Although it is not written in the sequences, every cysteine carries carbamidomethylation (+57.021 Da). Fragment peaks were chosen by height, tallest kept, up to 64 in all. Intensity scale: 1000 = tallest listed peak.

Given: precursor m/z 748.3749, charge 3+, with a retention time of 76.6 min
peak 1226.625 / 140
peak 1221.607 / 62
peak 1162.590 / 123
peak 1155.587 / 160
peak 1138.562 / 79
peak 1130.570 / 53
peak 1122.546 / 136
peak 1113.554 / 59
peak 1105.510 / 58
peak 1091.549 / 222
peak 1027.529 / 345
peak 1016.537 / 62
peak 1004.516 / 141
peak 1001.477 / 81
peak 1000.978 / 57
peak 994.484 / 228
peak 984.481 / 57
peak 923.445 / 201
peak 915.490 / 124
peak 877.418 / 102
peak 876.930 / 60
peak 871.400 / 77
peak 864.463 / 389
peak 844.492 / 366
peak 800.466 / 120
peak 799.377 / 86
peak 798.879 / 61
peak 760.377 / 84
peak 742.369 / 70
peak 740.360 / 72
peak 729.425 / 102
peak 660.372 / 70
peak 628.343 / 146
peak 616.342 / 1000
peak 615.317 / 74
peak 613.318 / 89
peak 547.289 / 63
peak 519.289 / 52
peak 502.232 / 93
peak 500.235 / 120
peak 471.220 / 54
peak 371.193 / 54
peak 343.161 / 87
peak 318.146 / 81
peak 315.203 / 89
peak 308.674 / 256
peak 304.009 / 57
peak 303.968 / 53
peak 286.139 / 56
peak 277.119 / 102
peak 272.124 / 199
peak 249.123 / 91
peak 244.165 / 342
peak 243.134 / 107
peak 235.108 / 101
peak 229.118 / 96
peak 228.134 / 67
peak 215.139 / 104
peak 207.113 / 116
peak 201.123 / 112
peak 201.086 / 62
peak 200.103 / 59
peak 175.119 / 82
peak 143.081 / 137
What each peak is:
m/z 175.119: y1
m/z 215.139: a2
m/z 243.134: b2
m/z 308.674: y6++
m/z 371.193: b3
m/z 500.235: b4
m/z 519.289: y5
m/z 613.318: b5
m/z 616.342: y6
m/z 729.425: y7
m/z 742.369: b6
m/z 800.466: y8
m/z 871.400: b7
m/z 915.490: y9
m/z 984.481: b8
m/z 1016.537: y10
m/z 1113.554: y11-NH3
m/z 1130.570: y11
Top hit: LEQEIEELENTDALPTATAR, probability 99%
PTMs: none
Calculated mass: 2242.0965 Da
Explained intensity: 31%
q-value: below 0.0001
Source protein: Paralemmin-1 (PALM, F1N3Q4)
Location: 91-110
Protein's organism: Bos taurus
Residues whose order the peaks leave open: L1-E2, T16-A19

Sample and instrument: This sample is of Bos taurus origin. The sample: material: hypothalamic arcuate nucleus. The enzyme used for digestion was trypsin. Measured on Q Exactive HF (HCD).